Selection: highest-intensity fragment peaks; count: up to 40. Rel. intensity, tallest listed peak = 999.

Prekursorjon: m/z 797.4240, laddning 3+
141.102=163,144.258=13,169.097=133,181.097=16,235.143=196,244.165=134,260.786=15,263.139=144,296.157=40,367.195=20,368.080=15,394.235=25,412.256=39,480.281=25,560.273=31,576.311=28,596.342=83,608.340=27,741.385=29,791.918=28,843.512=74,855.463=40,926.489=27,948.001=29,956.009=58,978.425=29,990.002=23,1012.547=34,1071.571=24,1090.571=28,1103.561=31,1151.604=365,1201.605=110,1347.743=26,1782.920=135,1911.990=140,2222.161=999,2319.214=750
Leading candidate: APPTLQAETTTKPQATSAPSPAPK
Estimated confidence: firm, 99%
Mods: none
Chemical formula: C104H172N28O36
Mass error: +0.5 ppm
Matched intensity: 75%
From protein: Putative nuclear envelope pore membrane protein POM 121B (POM121B, A6NF01)
Residues: 262-285
Observed mass: 2389.250 Da
Stretches of unproven order: P3-T4, A7-E8, T9-K12, P13-Q14, T16-A18, P19-S20, P21-A22, P23-K24
Ion assignments:
a2 141.102
b2 169.097
y2 244.165
b4 367.195
y4 412.256
b5 480.281
y12++ 576.311
y6 596.342
b6 608.340
y16++ 791.918
y9 855.463
y10 926.489
y19++ 956.009
b20++ 990.002
y20++ 1012.547
y12 1151.604
y18 1782.920
y22 2222.161
y23 2319.214

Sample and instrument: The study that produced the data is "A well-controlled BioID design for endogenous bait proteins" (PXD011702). The material is from Homo sapiens. Recorded for this sample: strain: HCT116; material: cells; treatment: doxorubicin and biotin; dose: doxorubicin 1 µM; biotin 50 µM; time: 24 h; medium: McCoy's 5A with dialyzed FBS; extract: streptavidin enrichment of biotinylated proteins. For digestion, trypsin was used. Data acquired on Q Exactive. Peaks come from MaxQuant's processed lists, in which most multiply charged fragments are given as 1+.